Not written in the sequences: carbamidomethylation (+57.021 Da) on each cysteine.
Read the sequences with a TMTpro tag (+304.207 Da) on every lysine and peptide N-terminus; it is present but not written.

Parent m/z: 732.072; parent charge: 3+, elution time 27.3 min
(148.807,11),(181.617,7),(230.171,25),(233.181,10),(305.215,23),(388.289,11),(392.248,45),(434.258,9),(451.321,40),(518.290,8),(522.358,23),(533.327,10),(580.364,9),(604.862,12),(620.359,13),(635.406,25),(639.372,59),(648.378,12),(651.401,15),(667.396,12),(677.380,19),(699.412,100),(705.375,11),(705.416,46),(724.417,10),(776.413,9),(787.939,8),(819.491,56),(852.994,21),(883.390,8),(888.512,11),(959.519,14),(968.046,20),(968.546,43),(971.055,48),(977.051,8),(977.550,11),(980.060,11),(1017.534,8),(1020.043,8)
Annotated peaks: 451.321 (y1 +K); 522.358 (y2 +A); 651.401 (y3 +E); 819.491 (y5 +PA); 392.248 (b1 +S); 705.375 (b4 +PSE); 776.413 (b5 +A); 604.862 (b6++ +K); 705.416 (y4-NH3); 888.512 (y6-H3PO4); 852.994 (y11-H3PO4++); 639.372 (b7-H3PO4++); 787.939 (b10-H3PO4++); 677.380 (a4); 699.412 (precursor-H3PO4+++); 305.215 (cleaved tag)
Suggested sequence: SPSEAKS(ph)PAEAK
Confidence: 99%
Theoretical neutral mass: 2193.1864 Da | Intensity explained: 58% | Protein: Neurofilament heavy polypeptide (Nefh, P19246) | Protein's organism: Mus musculus | Measured neutral mass: 2193.194 Da

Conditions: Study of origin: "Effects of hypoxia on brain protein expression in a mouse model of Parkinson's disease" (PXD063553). This one is from Mus musculus. The sample: strain: C57BL/6J; material: substantia nigra; extract: phosphopeptide enrichment (Fe-NTA); method: TMTpro multiplex, Orbitrap LC-MS/MS; mixed conditions: alpha-synuclein monomer or preformed fibril injection, normoxia (21% oxygen) or hypoxia (11% oxygen). The digest was prepared with trypsin. MS/MS fragmentation: HCD.